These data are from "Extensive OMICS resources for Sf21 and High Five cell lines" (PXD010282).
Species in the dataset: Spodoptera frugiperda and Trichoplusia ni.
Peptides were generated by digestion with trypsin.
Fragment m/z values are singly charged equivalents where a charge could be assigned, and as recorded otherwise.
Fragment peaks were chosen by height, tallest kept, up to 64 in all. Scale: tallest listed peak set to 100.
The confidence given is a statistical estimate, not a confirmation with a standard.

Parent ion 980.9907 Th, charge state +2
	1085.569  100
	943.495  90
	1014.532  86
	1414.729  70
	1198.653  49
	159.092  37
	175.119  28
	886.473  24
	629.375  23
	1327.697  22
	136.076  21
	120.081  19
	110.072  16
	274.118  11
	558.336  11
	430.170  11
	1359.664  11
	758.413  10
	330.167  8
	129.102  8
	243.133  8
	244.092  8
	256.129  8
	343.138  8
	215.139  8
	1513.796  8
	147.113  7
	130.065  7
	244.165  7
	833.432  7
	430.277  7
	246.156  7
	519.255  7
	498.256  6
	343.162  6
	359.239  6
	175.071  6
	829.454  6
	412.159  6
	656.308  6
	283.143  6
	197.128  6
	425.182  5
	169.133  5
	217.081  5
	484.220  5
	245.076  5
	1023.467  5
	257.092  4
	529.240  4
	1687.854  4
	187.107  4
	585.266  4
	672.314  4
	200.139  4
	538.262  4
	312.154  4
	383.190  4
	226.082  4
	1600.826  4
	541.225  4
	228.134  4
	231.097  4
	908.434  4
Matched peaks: 175.119 (y1 +R) | 246.156 (y2 +A) | 359.239 (y3 +L) | 430.277 (y4 +A) | 558.336 (y6 +GA) | 629.375 (y7 +A) | 758.413 (y8 +E) | 829.454 (y9 +A) | 886.473 (y10 +G) | 943.495 (y11 +G) | 1014.532 (y12 +A) | 1085.569 (y13 +A) | 1198.653 (y14 +L) | 1327.697 (y15 +E) | 1414.729 (y16 +S) | 1513.796 (y17 +V) | 1600.826 (y18 +S) | 1687.854 (y19 +S) | 274.118 (b2 +WS) | 343.138 (b3-H2O) | 430.170 (b4-H2O) | 529.240 (b5-H2O) | 175.071 (internal SS) | 187.107 (internal SV) | 215.139 (internal EL-CO) | 217.081 (internal SE) | 243.133 (internal EL) | 312.154 (internal SEL-H2O) | 330.167 (internal SEL) | 159.092 (imm W)
Best candidate: WSSSVSELAAGGAEAGAALAR (0.99)
Theoretical neutral mass: 1959.9650 Da; Bond coverage: 18 of 20; Neutral mass: 1959.967 Da; Residues the ladder does not order: W1-S2, G16-A17